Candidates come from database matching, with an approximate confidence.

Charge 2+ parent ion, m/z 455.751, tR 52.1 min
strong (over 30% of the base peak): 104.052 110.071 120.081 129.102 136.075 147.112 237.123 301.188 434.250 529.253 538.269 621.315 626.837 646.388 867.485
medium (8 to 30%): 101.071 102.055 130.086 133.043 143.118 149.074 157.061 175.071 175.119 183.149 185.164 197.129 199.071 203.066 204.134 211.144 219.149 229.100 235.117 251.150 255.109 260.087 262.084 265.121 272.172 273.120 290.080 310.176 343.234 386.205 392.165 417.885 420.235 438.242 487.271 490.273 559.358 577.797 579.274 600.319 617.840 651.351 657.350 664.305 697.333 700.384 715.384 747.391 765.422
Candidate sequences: {"TYSTLGLR": 0.90}
PTMs: none | Calculated monoisotopic mass: 909.4920 Da | Backbone bonds with an ion: 3 of 7 | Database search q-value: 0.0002 | Protein: 182 kDa tankyrase-1-binding protein (I79_013464, G3HRJ2) | Species: Cricetulus griseus | Stretches of unproven order: T1-Y2, T4-L7
Explained peaks: 136.075 (Imm-Y), 175.119 (y1), 237.123 (a2), 265.121 (b2), 559.358 (y5), 646.388 (y6)
Likely also present: KQMVIDVLHPGK (3+), giving 147.112 (y1), 204.134 (y2), 301.188 (y3), 487.271 (b4), 715.384 (b6), 765.422 (y7)

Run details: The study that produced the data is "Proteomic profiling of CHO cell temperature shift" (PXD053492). Taxon: Cricetulus griseus. Protein cleavage by trypsin. Note that the data were acquired on Orbitrap Eclipse with HCD fragmentation.